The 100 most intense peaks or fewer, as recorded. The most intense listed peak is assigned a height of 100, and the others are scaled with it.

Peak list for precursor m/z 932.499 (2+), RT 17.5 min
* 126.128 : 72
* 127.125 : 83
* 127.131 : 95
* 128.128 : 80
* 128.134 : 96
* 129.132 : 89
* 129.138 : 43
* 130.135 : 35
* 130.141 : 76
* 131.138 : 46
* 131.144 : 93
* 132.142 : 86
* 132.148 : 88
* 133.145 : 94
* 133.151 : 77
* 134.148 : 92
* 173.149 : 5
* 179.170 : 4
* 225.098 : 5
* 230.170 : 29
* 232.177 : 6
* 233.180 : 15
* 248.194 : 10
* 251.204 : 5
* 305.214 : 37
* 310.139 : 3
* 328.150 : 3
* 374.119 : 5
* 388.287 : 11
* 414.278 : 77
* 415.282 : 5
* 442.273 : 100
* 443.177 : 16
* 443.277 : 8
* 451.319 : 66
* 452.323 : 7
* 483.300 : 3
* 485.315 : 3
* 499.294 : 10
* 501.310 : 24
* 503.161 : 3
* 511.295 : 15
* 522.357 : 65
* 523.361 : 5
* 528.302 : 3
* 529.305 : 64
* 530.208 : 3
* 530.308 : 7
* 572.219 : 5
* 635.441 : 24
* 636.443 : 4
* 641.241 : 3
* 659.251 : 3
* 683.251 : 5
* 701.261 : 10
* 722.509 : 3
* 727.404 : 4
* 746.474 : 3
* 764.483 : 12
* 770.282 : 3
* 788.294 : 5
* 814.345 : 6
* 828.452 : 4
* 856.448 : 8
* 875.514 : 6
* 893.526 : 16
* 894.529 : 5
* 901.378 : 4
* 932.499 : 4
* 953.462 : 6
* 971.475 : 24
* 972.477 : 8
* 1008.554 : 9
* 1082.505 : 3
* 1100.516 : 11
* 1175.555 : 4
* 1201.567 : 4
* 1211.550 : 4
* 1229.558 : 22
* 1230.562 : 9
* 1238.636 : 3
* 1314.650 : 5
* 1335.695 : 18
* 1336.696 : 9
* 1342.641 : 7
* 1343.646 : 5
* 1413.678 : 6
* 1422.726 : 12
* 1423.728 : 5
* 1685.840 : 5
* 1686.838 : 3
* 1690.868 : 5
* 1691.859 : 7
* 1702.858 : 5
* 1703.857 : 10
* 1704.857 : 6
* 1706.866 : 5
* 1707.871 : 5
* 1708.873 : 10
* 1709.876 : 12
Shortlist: {"(+304.21)-HSPTEDEEIAK(+304.21)": "99%"}
Bonds covered: 10 of 10
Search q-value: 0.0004
Protein: Microtubule-associated protein 1B (Map1b, P15205)
Location: 962-972
Organism: Rattus norvegicus
Peak assignments: 451.319 [y1 +K(+304.21)], 522.357 [y2 +A], 635.441 [y3 +I], 764.483 [y4 +E], 893.526 [y5 +E], 1008.554 [y6 +D], 1238.636 [y8 +TE], 1335.695 [y9 +P], 1422.726 [y10 +S], 442.273 [b1 +(+304.21)-H], 529.305 [b2 +S], 727.404 [b4 +PT], 856.448 [b5 +E], 971.475 [b6 +D], 1100.516 [b7 +E], 1229.558 [b8 +E], 1342.641 [b9 +I], 1413.678 [b10 +A], 746.474 [y4-H2O], 875.514 [y5-H2O], 511.295 [b2-H2O], 953.462 [b6-H2O], 1082.505 [b7-H2O], 1211.550 [b8-H2O], 414.278 [a1], 501.310 [a2], 828.452 [a5], 1201.567 [a8], 1314.650 [a9], 932.499 [precursor++], 310.139 [int(PTE-H2O)], 328.150 [int(PTE)], 374.119 [int(EDE)], 443.177 [int(PTED)], 503.161 [int(EDEE)], 572.219 [int(PTEDE)], 701.261 [int(PTEDEE)], 305.214 [intact tag], 126.128 [reporter], 127.125 [reporter], 127.131 [reporter], 128.128 [reporter], 128.134 [reporter], 129.132 [reporter], 129.138 [reporter], 130.135 [reporter], 130.141 [reporter], 131.138 [reporter], 131.144 [reporter], 132.142 [reporter], 132.148 [reporter], 133.145 [reporter], 133.151 [reporter], 134.148 [reporter], 415.282 [a1 isotope], 443.277 [b1 isotope], 452.323 [y1 isotope], 523.361 [y2 isotope], 530.308 [b2 isotope], 636.443 [y3 isotope], 894.529 [y5 isotope], 972.477 [b6 isotope], 1230.562 [b8 isotope], 1336.696 [y9 isotope], 1343.646 [b9 isotope], 1423.728 [y10 isotope]

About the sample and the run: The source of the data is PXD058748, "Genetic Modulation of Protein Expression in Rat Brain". Taxonomy: Rattus norvegicus. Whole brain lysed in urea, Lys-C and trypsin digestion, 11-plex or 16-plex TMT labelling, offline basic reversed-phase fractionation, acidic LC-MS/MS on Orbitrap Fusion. Sample conditions: material: whole brain. Protein digestion was performed with trypsin. Note that the data were acquired on Orbitrap Fusion with HCD fragmentation.